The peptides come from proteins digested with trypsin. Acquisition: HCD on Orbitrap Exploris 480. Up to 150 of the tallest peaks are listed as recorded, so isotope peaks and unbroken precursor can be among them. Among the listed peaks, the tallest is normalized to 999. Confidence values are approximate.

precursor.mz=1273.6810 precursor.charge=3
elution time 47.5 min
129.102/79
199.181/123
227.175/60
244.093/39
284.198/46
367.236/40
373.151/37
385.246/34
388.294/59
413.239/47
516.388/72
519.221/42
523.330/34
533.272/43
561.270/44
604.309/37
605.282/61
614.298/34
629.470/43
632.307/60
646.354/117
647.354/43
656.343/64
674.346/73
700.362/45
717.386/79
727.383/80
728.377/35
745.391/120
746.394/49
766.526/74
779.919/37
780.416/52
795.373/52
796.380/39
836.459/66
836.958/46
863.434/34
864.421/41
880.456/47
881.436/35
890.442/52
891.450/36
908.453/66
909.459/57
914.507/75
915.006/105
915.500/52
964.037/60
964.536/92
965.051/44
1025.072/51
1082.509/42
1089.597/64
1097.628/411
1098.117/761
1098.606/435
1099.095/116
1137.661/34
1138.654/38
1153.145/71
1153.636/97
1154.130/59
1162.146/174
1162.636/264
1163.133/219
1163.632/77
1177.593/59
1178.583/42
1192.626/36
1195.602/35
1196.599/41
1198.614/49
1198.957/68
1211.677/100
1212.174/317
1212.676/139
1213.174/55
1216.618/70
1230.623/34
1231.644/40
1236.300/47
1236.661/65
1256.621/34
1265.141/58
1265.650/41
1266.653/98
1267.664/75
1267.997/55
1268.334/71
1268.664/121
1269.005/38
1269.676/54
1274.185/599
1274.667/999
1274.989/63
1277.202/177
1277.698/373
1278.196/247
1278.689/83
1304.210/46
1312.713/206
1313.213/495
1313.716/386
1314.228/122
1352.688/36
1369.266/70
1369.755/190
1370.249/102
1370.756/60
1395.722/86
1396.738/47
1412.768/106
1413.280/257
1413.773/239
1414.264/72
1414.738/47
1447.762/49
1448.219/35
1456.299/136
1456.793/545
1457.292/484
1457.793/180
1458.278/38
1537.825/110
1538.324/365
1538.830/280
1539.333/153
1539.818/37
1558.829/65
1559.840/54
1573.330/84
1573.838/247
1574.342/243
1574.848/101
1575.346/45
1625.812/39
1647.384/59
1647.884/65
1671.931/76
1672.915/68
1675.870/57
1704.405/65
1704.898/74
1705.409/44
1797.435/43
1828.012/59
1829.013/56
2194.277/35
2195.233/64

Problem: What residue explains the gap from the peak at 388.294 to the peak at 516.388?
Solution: Difference 128.094, in line with lysine (K) (residue mass 128.095).

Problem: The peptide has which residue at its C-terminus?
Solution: Lysine, i.e. K.

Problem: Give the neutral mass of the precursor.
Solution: The calculation (m/z − 1.00728) × 3 returns 3818.021 Da.

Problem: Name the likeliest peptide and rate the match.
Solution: {"LLGEGGFAYSSLAMVEPGIVGVLYEENQEHIKKLK": 0.99}

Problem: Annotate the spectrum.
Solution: 1313.213 = y23^2+i, 1097.628 = y19^2, 1313.716 = y23^2+2i, 1277.698 = y22^2+i, 1538.324 = y27^2+i, 1538.830 = y27^2+2i, 1413.280 = y25^2+i, 1278.196 = y22^2+2i, 1573.838 = y28^2+i, 1574.342 = y28^2+2i, 1413.773 = y25^2+2i, 1312.713 = y23^2, 1277.202 = y22^2, 1162.146 = y20^2, 1539.333 = y27^2+3i, 1456.299 = y26^2, 199.181 = a2, 1314.228 = y23^2+3i, 745.391 = b8, 646.354 = a7, 1537.825 = y27^2, 1412.768 = y25^2, 915.006 = y15^2+i, 1574.848 = y28^2+3i, 1211.677 = y21^2, 1266.653 = b13, 964.536 = y16^2+i, 1573.330 = y28^2, 1278.689 = y22^2+3i, 727.383 = b8-18, 129.102 = y1-18, 1671.931 = y13, 914.507 = y15^2, 1267.664 = b13+i, 766.526 = y6, 674.346 = b7, 1414.264 = y25^2+3i, 516.388 = y4, 1153.145 = y20-18^2, 1369.266 = y24^2, 836.459 = y13^2, 908.453 = b9, 1558.829 = y12, 656.343 = b7-18, 227.175 = b2, 964.037 = y16^2, 1177.593 = b12-18, 388.294 = y3, 1828.012 = y15, 909.459 = b9+i, 1829.013 = y15+i, 1559.840 = y12+i, 780.416 = y12^2+i, 890.442 = b9-18, 915.500 = y15^2+2i, 1447.762 = y26-17^2, 746.394 = b8+i, 880.456 = a9, 413.239 = b4, 1304.210 = y23-17^2, 836.958 = y13^2+i, 284.198 = b3, 647.354 = a7+i, 629.470 = y5, 1082.509 = b11, 1196.599 = b12+i, 367.236 = int PGIV, 1625.812 = b16, 244.093 = int GEG, 779.919 = y12^2, 891.450 = b9-18+i, 1195.602 = b12, 385.246 = a4, 523.330 = int PGIVGV, 1137.661 = y9

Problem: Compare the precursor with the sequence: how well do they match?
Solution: The calculated value is m/z 1273.6728, and the resulting error is +6.5 ppm.

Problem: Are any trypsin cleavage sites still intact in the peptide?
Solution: The enzyme failed to cut after K32 and K33, giving a count of 2.

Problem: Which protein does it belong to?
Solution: exo-alpha-sialidase (Amuc_0625, B2UPI5), residues 358 to 392.

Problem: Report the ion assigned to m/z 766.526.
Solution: The annotation at m/z 766.526 is y6, which stands for the last 6 residues (HIKKLK), charge 1+.